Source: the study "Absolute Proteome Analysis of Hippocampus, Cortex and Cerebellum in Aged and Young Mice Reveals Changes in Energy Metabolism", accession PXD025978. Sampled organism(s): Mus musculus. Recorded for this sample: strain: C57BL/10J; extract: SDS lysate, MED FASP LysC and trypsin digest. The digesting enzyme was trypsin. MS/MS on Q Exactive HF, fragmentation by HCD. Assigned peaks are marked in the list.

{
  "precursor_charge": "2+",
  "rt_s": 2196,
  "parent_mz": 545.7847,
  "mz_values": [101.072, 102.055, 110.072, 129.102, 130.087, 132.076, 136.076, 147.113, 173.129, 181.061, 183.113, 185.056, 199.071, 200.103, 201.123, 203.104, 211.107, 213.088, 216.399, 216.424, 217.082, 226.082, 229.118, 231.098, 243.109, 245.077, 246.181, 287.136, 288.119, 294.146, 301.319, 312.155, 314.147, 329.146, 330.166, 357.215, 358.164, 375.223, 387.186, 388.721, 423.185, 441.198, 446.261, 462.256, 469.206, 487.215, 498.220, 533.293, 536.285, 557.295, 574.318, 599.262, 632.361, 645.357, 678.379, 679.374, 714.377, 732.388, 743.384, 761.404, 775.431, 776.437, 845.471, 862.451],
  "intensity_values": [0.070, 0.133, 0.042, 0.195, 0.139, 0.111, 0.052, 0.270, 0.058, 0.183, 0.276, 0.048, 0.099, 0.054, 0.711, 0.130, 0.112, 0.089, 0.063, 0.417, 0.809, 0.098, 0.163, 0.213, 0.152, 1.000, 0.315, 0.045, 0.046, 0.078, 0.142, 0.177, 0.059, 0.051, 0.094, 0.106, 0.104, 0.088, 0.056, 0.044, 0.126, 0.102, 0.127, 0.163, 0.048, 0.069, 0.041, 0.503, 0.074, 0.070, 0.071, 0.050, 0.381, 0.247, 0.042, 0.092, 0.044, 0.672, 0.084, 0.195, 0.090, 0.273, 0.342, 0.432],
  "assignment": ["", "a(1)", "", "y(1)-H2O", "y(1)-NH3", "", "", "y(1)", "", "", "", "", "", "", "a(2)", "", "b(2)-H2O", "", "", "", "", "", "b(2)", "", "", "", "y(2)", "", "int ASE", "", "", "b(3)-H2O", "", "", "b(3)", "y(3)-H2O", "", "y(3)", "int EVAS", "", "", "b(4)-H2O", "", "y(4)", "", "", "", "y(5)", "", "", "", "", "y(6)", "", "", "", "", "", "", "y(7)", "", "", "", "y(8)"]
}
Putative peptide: EVTEVASEVK, probability 0.99
PTMs: none; Theoretical neutral mass: 1089.5554 Da; Explained intensity: 38%; Protein: Microtubule-associated protein (Map2, A0A668KLC6); Protein positions: 296-305; Taxon: Mus musculus; Observed mass: 1089.555 Da
Likely also present: DELSAQAEVK (2+, m/z 545.27): b(2) 245.077, y(4) 446.261, y(5) 574.318, y(6) 645.357, y(7) 732.388, y(8) 845.471